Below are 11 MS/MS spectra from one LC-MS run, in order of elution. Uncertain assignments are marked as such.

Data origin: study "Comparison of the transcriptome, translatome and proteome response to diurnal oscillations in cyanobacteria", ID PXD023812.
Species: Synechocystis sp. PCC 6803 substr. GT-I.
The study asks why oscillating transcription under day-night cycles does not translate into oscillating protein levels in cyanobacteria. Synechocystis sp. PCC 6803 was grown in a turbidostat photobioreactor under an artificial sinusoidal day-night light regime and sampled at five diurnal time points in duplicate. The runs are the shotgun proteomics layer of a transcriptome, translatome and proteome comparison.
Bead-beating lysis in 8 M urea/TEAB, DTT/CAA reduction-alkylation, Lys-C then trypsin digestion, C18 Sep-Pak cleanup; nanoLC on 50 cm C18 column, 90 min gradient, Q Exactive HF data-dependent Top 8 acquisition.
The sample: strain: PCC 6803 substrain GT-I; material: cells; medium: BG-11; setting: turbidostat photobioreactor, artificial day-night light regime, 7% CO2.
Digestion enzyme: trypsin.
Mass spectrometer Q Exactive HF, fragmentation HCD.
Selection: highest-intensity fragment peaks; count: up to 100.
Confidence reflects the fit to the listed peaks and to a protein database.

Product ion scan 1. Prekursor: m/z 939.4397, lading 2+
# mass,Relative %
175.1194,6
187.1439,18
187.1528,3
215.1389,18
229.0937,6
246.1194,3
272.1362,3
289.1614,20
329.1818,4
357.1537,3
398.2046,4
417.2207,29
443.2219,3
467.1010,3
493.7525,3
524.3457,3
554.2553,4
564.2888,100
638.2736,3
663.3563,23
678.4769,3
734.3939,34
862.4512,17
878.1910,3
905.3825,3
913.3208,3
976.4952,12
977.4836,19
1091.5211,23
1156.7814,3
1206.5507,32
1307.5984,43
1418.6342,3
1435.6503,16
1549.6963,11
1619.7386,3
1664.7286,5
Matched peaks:
175.12 y1
187.14 a2
215.14 b2
229.09 int(NN)
272.14 y2-NH3
289.16 y2
329.18 b3
357.15 int(NNQ)
417.22 y3
443.22 b4
554.26 b5-NH3
564.29 y4
663.36 y5
734.39 y6
862.45 y7
976.50 y8
1091.52 y9
1206.55 y10
1307.60 y11
1418.63 y12-NH3
1435.65 y12
1549.70 y13
Best candidate: TLNNQTDN[+0.9840]NQAVFQNR - moderate, 65% / TLNNQTDNN[+0.9840]QAVFQNR - very weak, 35%
Taxon: Synechocystis sp.

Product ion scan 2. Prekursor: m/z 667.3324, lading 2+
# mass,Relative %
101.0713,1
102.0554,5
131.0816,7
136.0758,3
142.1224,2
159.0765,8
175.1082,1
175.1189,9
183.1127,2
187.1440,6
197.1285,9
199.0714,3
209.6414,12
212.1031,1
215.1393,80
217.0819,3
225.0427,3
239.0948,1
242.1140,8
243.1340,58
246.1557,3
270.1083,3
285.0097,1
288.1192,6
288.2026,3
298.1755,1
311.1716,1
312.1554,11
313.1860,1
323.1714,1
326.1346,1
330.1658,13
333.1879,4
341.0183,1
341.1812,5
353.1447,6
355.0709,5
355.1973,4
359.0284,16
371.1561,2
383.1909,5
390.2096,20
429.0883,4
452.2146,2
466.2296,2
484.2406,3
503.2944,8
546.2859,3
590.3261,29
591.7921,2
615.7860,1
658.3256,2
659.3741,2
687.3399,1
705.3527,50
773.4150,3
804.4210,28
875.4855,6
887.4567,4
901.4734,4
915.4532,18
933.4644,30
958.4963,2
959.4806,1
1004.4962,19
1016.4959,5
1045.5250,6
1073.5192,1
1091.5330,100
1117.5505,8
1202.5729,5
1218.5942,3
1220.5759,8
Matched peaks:
102.06 imm E
131.08 int(SA-CO)
159.08 int(SA)
175.12 y1
199.07 int(ES-H2O)
215.14 a2
217.08 int(ES)
243.13 b2
246.16 y2
270.11 int(ESA-H2O)
288.12 int(ESA)
312.16 b3-H2O
330.17 b3
333.19 y3
383.19 b4-H2O
390.21 y4
503.29 y5
590.33 y6
658.33 precursor-H2O 2+
687.34 y7-H2O
705.35 y7
804.42 y8
915.45 y9-H2O
933.46 y9
1004.50 y10
1073.52 y11-H2O
1091.53 y11
1202.57 y12-H2O
1220.58 y12
Best candidate: LESAT[+27.9949]VDSLGSAR - strong, 90%
Share of listed intensity explained: 77% | Taxon: Synechocystis sp. | Residues the ladder does not order: none

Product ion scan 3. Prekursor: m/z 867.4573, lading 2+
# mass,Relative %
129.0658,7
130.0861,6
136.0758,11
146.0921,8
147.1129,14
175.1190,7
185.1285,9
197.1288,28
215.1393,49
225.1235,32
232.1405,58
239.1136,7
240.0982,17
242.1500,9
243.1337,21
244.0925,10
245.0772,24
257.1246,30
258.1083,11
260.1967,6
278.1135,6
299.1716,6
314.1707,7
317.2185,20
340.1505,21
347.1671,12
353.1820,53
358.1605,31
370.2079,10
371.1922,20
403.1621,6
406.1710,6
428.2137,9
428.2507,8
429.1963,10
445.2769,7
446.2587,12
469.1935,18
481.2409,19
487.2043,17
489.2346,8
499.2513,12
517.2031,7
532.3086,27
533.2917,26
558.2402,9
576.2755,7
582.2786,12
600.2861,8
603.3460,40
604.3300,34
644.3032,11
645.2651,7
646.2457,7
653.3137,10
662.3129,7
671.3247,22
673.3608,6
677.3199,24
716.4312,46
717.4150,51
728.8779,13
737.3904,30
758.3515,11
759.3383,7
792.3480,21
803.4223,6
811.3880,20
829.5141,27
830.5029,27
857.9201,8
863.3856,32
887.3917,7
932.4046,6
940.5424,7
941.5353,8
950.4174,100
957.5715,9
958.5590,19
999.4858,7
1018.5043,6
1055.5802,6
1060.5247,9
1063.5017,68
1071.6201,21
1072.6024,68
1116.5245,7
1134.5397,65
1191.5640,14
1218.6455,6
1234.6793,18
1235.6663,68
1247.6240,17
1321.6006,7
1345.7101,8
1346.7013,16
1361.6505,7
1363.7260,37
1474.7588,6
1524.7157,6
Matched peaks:
130.09 y1-NH3
136.08 imm Y
147.11 y1
185.13 int(LA)
215.14 a2
225.12 b2-H2O
242.15 int(IQ)
243.13 b2
257.12 int(QQ)
260.20 y2
278.11 int(YN)
317.22 y3
353.18 b3-H2O
370.21 int(IQQ)
371.19 b3
406.17 int(QYN)
428.25 y4-H2O
446.26 y4
481.24 b4-H2O
499.25 b4
533.29 y5
604.33 y6
644.30 b5-H2O
662.31 b5
673.36 y12-H2O 2+
717.42 y7
737.39 y13-H2O 2+
758.35 b6-H2O
759.34 b6-NH3
830.50 y8
887.39 b7-NH3
940.54 y9-H2O
941.54 y9-NH3
958.56 y9
999.49 b8-H2O
1055.58 y10-NH3
1072.60 y10
1218.65 y11-NH3
1235.67 y11
1345.71 y12-H2O
1346.70 y12-NH3
1363.73 y12
1474.76 y13-NH3
Best candidate: EIQQYNQILASQ[+0.9840]GLK - moderate, 65% / EIQQYNQ[+0.9840]ILASQGLK - very weak, 20%
Taxon: Synechocystis sp.

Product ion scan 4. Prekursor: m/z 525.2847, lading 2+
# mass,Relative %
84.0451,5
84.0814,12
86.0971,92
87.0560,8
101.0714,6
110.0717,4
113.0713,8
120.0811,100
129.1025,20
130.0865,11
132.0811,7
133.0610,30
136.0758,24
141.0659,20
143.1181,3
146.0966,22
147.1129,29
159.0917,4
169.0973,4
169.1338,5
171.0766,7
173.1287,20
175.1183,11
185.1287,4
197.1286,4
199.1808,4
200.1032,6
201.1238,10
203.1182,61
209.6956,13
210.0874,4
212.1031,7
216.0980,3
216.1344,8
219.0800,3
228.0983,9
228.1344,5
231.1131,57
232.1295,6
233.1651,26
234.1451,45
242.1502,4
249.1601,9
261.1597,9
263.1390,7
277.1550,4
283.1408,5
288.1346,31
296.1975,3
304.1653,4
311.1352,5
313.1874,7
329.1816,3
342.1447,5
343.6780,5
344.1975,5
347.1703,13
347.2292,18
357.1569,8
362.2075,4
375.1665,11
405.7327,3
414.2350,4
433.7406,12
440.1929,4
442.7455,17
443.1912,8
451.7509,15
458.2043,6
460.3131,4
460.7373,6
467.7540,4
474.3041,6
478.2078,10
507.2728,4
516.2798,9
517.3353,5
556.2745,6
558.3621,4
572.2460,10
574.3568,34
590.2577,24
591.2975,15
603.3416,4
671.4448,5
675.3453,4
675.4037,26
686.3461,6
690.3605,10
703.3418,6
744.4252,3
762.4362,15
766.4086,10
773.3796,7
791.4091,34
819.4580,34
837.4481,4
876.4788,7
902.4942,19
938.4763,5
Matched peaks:
84.08 imm K-NH3
86.10 imm L/I
120.08 imm F
129.10 y1-H2O
130.09 y1-NH3
146.10 a1
147.11 y1
173.13 int(LS-CO)
201.12 int(LS)
203.12 a2
216.10 int(TGG)
216.13 y2-H2O
228.13 int(GGL)
231.11 b2
234.15 y2
288.13 b3
329.18 int(TGGL)
347.17 a4
347.23 y3
357.16 b4-H2O
375.17 b4
458.20 b5-H2O
460.31 y4
516.28 precursor-H2O 2+
517.34 y5
572.25 b7-H2O
574.36 y6
590.26 b7
675.35 a8
675.40 y7
703.34 b8
744.43 y8-H2O
762.44 y8
819.46 y9
876.48 y10
Best candidate: [+26.0157]-FGGSTGGLLSK - moderate, 75%

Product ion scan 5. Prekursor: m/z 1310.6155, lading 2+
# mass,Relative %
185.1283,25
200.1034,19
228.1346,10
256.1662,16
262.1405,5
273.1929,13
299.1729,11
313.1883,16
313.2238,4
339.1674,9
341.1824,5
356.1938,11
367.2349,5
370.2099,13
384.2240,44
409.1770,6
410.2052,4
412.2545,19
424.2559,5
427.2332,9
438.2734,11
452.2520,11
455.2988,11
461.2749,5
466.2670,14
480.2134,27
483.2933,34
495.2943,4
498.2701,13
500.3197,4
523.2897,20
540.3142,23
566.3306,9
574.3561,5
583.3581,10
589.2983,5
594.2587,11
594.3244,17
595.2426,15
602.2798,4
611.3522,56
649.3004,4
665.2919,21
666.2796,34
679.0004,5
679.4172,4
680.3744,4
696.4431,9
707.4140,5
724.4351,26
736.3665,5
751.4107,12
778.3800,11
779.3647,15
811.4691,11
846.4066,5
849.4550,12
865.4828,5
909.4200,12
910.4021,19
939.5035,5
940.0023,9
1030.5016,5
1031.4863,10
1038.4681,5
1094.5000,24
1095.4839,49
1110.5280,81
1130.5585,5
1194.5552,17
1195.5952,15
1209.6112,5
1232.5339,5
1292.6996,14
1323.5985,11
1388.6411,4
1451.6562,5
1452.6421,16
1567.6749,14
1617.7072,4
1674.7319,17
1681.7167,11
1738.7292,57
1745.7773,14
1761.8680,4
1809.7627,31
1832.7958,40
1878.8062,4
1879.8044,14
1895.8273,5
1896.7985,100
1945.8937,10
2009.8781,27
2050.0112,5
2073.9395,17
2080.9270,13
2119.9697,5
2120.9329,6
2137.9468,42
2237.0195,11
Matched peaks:
185.13 b2
200.10 int(AQ)
228.13 int(QV)
256.17 b3
262.14 y2
299.17 int(AQV)
313.19 int(IAQ)
356.19 int(AQVG)
384.22 b4
409.18 y3
412.25 int(IAQV)
455.30 a5
466.27 b5-NH3
480.21 y4
483.29 b5
523.29 b6-NH3
540.31 b6
583.36 a7
594.32 b7-NH3
595.24 y5
602.28 y6-CH4SO
611.35 b7
666.28 y6
696.44 a8
707.41 b8-NH3
724.44 b8
779.36 y7
811.47 b9
846.41 y8-CH4SO
865.48 b10-NH3
910.40 y8
1031.49 y10-CH4SO
1038.47 y9
1095.48 y10
1130.56 y11-CH4SO
1194.56 y11
1323.60 y12
1388.64 y13-CH4SO
1452.64 y13
1567.67 y14
1617.71 y15-CH4SO
1674.73 y16-CH4SO
1681.72 y15
1738.73 y16
1745.78 y17-CH4SO
1809.76 y17
1832.80 y18-CH4SO
1878.81 y18-H2O
1896.80 y18
1945.89 y19-CH4SO
2009.88 y19
2073.94 y21-CH4SO
2080.93 y20
2120.93 y21-NH3
2137.95 y21
2237.02 y22
Best candidate: AIAQVGAISAGNDEEVGQMIAN[+0.9840]AM[+15.9949]DK - strong, 95%
Share of listed intensity explained: 71% | Taxon: Synechocystis sp. | Residues the ladder does not order: A1-I2, D25-K26

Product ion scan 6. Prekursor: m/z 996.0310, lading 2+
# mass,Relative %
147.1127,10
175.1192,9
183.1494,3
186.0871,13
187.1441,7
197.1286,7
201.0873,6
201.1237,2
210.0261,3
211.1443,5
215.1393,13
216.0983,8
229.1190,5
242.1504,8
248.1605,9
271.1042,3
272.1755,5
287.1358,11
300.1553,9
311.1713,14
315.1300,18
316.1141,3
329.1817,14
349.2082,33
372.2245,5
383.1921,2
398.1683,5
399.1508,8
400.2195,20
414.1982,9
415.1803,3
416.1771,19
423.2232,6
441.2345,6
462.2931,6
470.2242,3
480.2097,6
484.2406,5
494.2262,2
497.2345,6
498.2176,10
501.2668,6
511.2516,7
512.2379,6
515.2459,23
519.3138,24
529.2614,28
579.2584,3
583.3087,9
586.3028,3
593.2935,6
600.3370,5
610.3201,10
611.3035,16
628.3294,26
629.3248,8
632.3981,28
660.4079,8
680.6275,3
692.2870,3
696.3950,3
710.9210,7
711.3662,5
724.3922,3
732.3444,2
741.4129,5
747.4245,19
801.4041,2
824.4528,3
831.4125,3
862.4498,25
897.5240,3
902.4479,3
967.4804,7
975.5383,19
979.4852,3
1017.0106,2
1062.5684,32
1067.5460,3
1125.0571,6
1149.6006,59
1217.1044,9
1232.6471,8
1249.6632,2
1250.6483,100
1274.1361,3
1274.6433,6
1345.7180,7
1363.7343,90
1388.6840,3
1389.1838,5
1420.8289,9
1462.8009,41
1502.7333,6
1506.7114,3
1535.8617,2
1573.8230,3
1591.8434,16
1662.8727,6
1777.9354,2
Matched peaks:
147.11 y1
186.09 int(NA)
187.14 a2
197.13 b2-H2O
201.09 int(AE)
201.12 int(SL)
215.14 b2
216.10 int(TN)
229.12 int(EV)
248.16 y2
287.14 int(TNA)
300.16 int(AEV)
311.17 b3-H2O
315.13 int(NAE)
329.18 b3
349.21 y3
372.22 a4
383.19 b4-NH3
400.22 b4
414.20 int(NAEV)
416.18 int(TNAE)
462.29 y4
501.27 a5
511.25 b5-H2O
512.24 b5-NH3
519.31 y5
529.26 b5
600.34 a6
610.32 b6-H2O
611.30 b6-NH3
628.33 b6
632.40 y6
724.39 b7-NH3
741.41 b7
747.42 y7
824.45 b8-H2O
862.45 y8
975.54 y9
1062.57 y10
1149.60 y11
1232.65 y12-H2O
1250.65 y12
1345.72 y13-H2O
1363.73 y13
1462.80 y14
1573.82 y15-H2O
1591.84 y15
1662.87 y16
Best candidate: ITNAEVLTSSLN[+0.9840]DLGITTK - very strong, 99%
Share of listed intensity explained: 76% | Taxon: Synechocystis sp. | Residues the ladder does not order: I1-T2

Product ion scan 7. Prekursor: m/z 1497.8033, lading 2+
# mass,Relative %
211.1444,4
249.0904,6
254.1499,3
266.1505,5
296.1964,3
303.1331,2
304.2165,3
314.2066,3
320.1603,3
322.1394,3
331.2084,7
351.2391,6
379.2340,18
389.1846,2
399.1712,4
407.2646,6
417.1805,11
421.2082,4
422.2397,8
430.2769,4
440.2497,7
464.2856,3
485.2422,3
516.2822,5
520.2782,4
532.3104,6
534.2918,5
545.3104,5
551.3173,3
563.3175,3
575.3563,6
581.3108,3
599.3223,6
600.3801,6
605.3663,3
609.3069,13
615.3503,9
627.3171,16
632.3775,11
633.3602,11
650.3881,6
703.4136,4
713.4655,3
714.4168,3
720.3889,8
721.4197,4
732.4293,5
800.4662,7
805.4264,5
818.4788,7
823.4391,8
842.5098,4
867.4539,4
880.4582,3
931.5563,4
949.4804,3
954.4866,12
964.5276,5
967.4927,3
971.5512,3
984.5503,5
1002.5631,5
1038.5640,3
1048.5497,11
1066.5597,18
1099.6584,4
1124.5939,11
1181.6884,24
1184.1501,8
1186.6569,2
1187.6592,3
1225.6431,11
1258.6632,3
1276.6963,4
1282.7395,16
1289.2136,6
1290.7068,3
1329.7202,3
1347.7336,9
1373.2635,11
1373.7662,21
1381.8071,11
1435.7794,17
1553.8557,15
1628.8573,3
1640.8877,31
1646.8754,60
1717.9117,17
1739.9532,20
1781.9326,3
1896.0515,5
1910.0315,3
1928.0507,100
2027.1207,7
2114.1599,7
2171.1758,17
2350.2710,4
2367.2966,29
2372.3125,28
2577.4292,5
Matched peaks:
211.14 int(PL)
249.09 b2
254.15 int(PVG)
266.15 int(PAP)
314.21 y3-NH3
322.14 int(SFS)
379.23 int(PAPL)
389.18 a4
399.17 b4-H2O
407.26 int(PLPV)
417.18 b4
422.24 int(PNPI)
440.25 int(PVGSV)
464.29 int(PLPVG)
532.31 y6
551.32 int(PLPVGS)
563.32 b6-CH4SO
575.36 int(PAPLPV)
599.32 a6
609.31 b6-H2O
615.35 y7-H2O
627.32 b6
633.36 y7
720.39 y8
805.43 b8-H2O
823.44 b8
867.45 y9
880.46 b9
949.48 b10-H2O
954.49 y10
964.53 y20 2+
967.49 b10
1002.56 b11-CH4SO
1038.56 a11
1048.55 b11-H2O
1066.56 b11
1124.59 y12
1184.15 y25 2+
1225.64 y13
1276.70 b13
1289.21 y27 2+
1329.72 b14-H2O
1347.73 b14
1373.26 y29 2+
1373.77 y29 2+ 13C
1435.78 y15
1628.86 y17-H2O
1646.88 y17
1717.91 y18
1928.05 y20
2027.12 y21
2114.16 y22
2171.18 y23
2350.27 y25-NH3
2367.30 y25
2577.43 y27
Best candidate: M[+15.9949]TPAPLPVGSVPLAPNPITGLSFSTGGSAIK isolated at M+1 - very strong, 99%
Share of listed intensity explained: 66% | Taxon: Synechocystis sp. | Residues the ladder does not order: M1-T2, P3-A4, P5-L6, P7-V8, P12-L13, P15-N16, P17-I18, G20-L21, G26-K31

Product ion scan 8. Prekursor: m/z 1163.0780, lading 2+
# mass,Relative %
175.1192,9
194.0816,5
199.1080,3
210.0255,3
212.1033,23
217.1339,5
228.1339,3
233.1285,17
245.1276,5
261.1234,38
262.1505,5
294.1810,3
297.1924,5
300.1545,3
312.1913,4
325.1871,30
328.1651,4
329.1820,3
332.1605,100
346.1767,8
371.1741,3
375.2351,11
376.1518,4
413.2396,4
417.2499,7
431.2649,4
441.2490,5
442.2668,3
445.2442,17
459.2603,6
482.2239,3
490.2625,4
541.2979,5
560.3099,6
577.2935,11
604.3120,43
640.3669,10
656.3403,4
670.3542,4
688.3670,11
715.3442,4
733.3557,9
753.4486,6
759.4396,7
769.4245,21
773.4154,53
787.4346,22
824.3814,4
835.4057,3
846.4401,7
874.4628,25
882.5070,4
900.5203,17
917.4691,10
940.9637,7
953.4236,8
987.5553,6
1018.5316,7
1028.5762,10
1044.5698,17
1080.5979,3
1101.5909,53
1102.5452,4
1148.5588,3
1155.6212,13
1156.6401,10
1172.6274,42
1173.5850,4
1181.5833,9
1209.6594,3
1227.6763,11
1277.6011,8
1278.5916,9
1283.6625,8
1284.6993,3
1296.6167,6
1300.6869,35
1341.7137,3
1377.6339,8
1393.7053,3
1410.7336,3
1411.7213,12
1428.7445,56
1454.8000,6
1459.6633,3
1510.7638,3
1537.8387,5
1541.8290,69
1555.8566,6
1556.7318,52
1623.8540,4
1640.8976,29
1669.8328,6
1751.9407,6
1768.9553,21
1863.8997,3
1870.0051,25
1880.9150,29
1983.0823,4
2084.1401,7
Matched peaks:
233.13 a2
261.12 b2
325.19 int(LPN)
332.16 b3
371.17 int(PC[+57.0215]I)
376.15 int(PYD)
417.25 a4
445.24 b4
604.31 y5
656.34 b6
715.34 y6-H2O
733.36 y6
769.42 b7
835.41 y14 2+
846.44 y7
917.47 y8
940.96 y16 2+
1018.53 y9
1181.58 y10
1278.59 y11-H2O
1296.62 y11
1556.73 y13
1863.90 y16-NH3
1880.92 y16
Best candidate: [+26.0157]-AYALPNLPYDYTALEPC[+57.0215]ISK - strong, 90%
Share of listed intensity explained: 34% | Taxon: Synechocystis sp. | Residues the ladder does not order: A1-Y2, P5-N6, P8-Y9, P16-K20

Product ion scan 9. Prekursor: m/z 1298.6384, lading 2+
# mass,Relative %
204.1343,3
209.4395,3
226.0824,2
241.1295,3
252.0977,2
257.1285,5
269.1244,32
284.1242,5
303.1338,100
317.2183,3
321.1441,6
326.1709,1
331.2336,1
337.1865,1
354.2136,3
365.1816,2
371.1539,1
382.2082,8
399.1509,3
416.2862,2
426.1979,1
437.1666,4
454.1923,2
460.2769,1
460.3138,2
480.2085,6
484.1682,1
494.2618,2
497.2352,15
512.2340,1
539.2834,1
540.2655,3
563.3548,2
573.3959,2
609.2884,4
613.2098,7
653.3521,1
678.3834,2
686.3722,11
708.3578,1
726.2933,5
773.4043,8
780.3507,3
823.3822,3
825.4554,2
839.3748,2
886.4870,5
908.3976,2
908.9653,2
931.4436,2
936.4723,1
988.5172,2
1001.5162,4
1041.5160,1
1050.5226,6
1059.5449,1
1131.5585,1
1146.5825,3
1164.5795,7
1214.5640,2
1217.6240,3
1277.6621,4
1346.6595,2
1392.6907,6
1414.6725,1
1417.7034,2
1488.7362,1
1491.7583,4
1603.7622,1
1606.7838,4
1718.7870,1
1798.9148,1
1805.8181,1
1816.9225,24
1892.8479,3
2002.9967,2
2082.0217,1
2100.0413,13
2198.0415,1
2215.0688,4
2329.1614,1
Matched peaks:
241.13 a2
252.10 b2-NH3
269.12 b2
284.12 int(PGE)
326.17 int(IDP)
331.23 y3
354.21 a3
365.18 b3-NH3
382.21 b3
399.15 int(DPGE)
460.28 y4
480.21 b4-NH3
494.26 int(PGEPL)
497.24 b4
540.27 int(PLDVD)
609.29 int(PGEPLD)
653.35 int(PLDVDI)
686.37 y6
773.40 y7
780.35 b7
886.49 y8
908.97 y16 2+
1001.52 y9
1041.52 y19-H2O 2+
1050.52 y19 2+
1164.58 y10
1277.66 y11
1392.69 y12
1491.76 y13
1606.78 y14
1798.91 y16-H2O
1816.92 y16
2003.00 y18
2082.02 y19-H2O
2100.04 y19
2198.04 y20-NH3
2215.07 y20
Best candidate: [+26.0157]-NQIDPGEPLDVDIYDLSPEELAK - strong, 85%
Share of listed intensity explained: 51% | Taxon: Synechocystis sp. | Residues the ladder does not order: N1-Q2, G6-E7, P8-L9, P18-E19, L21-K23

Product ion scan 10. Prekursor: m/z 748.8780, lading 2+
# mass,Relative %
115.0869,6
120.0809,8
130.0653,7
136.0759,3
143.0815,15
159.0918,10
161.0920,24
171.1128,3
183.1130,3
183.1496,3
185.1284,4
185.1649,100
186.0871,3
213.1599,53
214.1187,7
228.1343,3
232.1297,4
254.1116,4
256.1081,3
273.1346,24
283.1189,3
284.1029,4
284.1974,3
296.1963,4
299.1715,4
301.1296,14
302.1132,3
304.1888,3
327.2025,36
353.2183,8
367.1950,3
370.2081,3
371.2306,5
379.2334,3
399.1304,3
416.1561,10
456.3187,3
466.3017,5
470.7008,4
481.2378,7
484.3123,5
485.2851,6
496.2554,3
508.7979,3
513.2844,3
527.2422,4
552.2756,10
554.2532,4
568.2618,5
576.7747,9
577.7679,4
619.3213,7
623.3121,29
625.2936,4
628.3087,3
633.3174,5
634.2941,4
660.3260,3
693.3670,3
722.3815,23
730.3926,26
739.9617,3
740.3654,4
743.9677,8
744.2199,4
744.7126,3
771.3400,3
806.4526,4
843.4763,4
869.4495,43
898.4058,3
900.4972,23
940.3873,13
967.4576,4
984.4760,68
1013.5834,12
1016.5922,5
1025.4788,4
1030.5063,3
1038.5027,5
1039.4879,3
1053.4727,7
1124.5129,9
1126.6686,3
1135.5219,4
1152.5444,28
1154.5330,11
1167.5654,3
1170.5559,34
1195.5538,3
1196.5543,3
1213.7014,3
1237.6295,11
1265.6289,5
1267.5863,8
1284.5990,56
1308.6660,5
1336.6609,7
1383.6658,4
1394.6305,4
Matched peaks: no assignments
Best candidate: none found

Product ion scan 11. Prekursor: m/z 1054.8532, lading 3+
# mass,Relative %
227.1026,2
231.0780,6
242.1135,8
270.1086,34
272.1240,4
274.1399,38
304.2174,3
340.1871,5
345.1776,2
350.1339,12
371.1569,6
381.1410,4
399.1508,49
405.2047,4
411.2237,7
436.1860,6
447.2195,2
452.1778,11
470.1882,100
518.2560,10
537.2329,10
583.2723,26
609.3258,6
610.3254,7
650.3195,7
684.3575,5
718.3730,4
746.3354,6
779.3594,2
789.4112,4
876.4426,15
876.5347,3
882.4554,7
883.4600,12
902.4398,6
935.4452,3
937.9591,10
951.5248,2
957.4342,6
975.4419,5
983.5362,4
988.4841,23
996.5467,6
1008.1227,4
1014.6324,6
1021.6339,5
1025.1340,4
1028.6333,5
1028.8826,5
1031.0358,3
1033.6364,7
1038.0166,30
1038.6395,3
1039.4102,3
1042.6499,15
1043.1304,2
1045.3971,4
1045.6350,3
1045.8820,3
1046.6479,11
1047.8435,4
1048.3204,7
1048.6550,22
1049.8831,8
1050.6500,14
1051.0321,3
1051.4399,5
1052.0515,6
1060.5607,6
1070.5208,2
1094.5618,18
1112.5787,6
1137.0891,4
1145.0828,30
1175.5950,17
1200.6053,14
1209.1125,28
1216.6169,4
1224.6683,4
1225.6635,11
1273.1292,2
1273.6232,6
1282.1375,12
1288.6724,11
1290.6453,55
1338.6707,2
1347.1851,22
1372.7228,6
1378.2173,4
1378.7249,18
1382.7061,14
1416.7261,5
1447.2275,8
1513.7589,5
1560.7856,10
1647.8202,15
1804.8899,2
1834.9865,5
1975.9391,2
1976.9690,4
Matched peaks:
242.11 a3
270.11 b3
272.12 int(AEA)
371.16 a4
381.14 b4-H2O
399.15 b4
436.19 y3
452.18 b5-H2O
470.19 b5
537.23 y4
583.27 b6
650.32 y5
746.34 b7
779.36 y6
902.44 y15 2+
937.96 y16 2+
957.43 b9-H2O
975.44 b9
988.48 y17 2+
1038.02 y18 2+
1070.52 b10-H2O
1094.56 y19 2+
1145.08 y20 2+
1200.61 y21-NH3 2+
1209.11 y21 2+
1216.62 y10
1282.14 y22-NH3 2+
1290.65 y22 2+
1338.67 y23-NH3 2+
1347.19 y23 2+
1372.72 y11
1382.71 y24 2+
1447.23 y25 2+
Best candidate: [+26.0157]-DGAEALYQTIVTAMQGDRPQVLELTC[+57.0215]EK - strong, 85%
Share of listed intensity explained: 55% | Taxon: Synechocystis sp. | Residues the ladder does not order: D1-A3, M14-D17, P19-L22, C26-K28